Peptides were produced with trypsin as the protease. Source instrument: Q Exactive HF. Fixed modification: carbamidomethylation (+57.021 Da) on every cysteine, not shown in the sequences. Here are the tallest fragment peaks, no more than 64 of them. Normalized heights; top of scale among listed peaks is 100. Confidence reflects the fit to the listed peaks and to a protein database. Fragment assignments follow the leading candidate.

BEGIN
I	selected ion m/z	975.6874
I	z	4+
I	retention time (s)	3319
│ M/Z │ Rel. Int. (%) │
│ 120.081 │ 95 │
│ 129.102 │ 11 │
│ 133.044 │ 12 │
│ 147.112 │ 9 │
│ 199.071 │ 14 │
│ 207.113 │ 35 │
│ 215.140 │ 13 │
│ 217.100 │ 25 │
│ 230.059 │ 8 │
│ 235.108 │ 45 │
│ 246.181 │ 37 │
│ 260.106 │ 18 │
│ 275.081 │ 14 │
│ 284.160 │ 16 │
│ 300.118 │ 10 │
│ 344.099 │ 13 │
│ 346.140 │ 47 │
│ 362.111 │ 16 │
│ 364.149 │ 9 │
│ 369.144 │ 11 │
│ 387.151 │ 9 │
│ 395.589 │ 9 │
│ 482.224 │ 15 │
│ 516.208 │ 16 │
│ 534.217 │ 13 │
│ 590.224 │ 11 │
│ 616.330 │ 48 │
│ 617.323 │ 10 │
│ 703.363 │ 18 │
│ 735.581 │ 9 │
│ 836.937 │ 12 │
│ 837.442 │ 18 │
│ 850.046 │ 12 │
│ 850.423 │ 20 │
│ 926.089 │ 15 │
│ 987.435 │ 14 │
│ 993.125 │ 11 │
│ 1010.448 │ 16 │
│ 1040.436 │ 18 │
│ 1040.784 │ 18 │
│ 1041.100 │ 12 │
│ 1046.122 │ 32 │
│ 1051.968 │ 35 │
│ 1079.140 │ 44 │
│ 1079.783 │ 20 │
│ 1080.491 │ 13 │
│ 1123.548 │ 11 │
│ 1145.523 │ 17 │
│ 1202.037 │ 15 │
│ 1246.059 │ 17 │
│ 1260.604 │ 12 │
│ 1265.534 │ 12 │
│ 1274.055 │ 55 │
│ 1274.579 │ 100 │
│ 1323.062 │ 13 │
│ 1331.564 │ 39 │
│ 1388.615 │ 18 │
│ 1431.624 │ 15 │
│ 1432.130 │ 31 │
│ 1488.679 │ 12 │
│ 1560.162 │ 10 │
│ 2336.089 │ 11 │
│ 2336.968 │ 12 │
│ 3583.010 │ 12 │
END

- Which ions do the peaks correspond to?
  [(147.112, "y1 +K"), (246.181, "y2 +V"), (616.330, "y6"), (703.363, "y7 +S"), (850.423, "y8 +F"), (1010.448, "y9 +C"), (1123.548, "y10 +L"), (1260.604, "y11 +H"), (1051.968, "y18++"), (1202.037, "y20++ +NW"), (1274.055, "y22++ +GS"), (1331.564, "y23++ +D"), (1431.624, "y25++ +SL"), (1488.679, "y26++ +N"), (1046.122, "y27+++ +C"), (1079.140, "y28+++ +V"), (235.108, "b2 +FS"), (364.149, "b3 +E"), (129.102, "y1-H2O"), (1265.534, "y22-NH3++"), (1323.062, "y23-NH3++"), (1560.162, "y27-NH3++"), (217.100, "b2-H2O"), (346.140, "b3-H2O"), (534.217, "b5-H2O"), (207.113, "a2"), (215.140, "internal TI"), (260.106, "internal VC"), (275.081, "internal CN"), (344.099, "internal CNS-H2O"), (362.111, "internal CNS"), (120.081, "imm F"), (133.044, "imm C(cam)"), (1432.130, "y25++ isotope")]

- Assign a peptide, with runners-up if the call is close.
  FSESTIVCNSLDGSNWGQEQREDHLCFSPGSEVK (almost certain)